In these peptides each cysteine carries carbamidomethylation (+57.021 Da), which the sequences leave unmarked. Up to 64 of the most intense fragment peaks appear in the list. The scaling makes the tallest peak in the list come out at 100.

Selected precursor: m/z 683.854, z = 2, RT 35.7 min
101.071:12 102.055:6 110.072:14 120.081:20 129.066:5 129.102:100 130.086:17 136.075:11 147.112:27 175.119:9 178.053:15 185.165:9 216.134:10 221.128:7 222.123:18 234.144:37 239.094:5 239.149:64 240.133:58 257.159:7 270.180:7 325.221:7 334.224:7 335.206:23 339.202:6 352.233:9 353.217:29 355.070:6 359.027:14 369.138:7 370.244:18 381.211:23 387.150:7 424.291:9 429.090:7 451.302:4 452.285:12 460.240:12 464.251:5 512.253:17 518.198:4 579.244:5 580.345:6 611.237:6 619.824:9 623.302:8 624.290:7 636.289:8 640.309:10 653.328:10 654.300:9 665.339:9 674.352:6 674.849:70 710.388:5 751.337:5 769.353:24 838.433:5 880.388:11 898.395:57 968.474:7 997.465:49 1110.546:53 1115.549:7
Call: QKLVEEQMFSK (prob. 0.99)
PTMs: none
Formula: C60H99N15O19S
Monoisotopic mass: 1365.6962 Da
Backbone bonds with an ion: 10 of 10
Protein match: Cilia- and flagella-associated protein 53 (CFAP53, Q96M91)
Organism: Homo sapiens
Peak labels: y1 +K at 147.112 | y2 +S at 234.144 | y3 +F at 381.211 | y4 +M at 512.253 | y5 +Q at 640.309 | y6 +E at 769.353 | y7 +E at 898.395 | y8 +V at 997.465 | y9 +L at 1110.546 | y10++ +K at 619.824 | b2 +QK at 257.159 | b3 +L at 370.244 | y1-H2O at 129.102 | y1-NH3 at 130.086 | y2-H2O at 216.134 | y6-H2O at 751.337 | y7-H2O at 880.388 | b2-H2O at 239.149 | b2-NH3 at 240.133 | b3-H2O at 352.233 | b3-NH3 at 353.217 | b4-H2O at 451.302 | b4-NH3 at 452.285 | b5-H2O at 580.345 | b7-NH3 at 838.433 | b9-H2O at 1115.549 | a1 at 101.071 | precursor-H2O++ at 674.849 | internal-EEQ-H2O at 369.138 | internal-EEQ at 387.150 | imm E at 102.055 | imm F at 120.081

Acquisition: Sample species: Homo sapiens. Digestion was done with trypsin. Peptides were fragmented with HCD.